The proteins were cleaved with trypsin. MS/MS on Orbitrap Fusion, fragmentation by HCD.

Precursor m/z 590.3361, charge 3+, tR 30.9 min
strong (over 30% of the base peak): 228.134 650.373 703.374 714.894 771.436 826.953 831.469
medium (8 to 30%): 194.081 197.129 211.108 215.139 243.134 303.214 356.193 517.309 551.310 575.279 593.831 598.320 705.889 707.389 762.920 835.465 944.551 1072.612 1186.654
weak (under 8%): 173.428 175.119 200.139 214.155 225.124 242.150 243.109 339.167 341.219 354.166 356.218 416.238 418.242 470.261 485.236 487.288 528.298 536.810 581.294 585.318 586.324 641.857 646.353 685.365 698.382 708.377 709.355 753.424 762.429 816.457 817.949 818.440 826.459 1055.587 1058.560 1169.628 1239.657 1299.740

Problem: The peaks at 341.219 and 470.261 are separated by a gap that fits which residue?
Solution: A difference of 129.042 is observed; it matches glutamate (E), residue mass 129.043.

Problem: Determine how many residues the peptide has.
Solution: Number of residues: 15.

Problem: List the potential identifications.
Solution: VQLELNQIKGEVDRK (99%)

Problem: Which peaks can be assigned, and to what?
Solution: 200.139 a2, 211.108 b2-NH3, 214.155 int QL-CO, 215.139 int LE-CO, 225.124 int LE-H2O, 228.134 b2, 242.150 int QL, 243.109 int NQ, 243.134 int LE, 303.214 y2, 341.219 b3, 356.193 int LNQ, 356.218 int LEL, 416.238 y7++, 418.242 y3, 470.261 b4, 485.236 int ELNQ, 517.309 y4, 528.298 y9-NH3++, 536.810 y9++, 585.318 y10-NH3++, 593.831 y10++, 641.857 y11-NH3++, 646.353 y5, 650.373 y11++, 685.365 y6-H2O, 703.374 y6, 705.889 y12-H2O++, 714.894 y12++, 762.429 y13-H2O++, 762.920 y13-NH3++, 771.436 y13++, 826.459 y14-H2O++, 826.953 y14-NH3++, 831.469 y7, 835.465 y14++, 944.551 y8, 1055.587 y9-NH3, 1072.612 y9, 1169.628 y10-NH3, 1186.654 y10, 1299.740 y11

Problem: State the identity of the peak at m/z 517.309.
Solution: The signal at m/z 517.309 corresponds to y4, namely the last 4 residues (VDRK), charge 1+.

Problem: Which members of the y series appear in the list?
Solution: y2, y3, y4, y5, y6, y7, y8, y9, y10, y11, y12, y13 and y14.

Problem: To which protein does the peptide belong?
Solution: LOW QUALITY PROTEIN: myosin heavy chain, fast skeletal muscle (LOC106569812, A0ABM3CV64, Salmo salar), residues 1571 to 1585 (not unique: other genes encoding it, 33).

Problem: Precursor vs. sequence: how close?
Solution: Since the calculated m/z is 590.3354, the error works out to +1.2 ppm.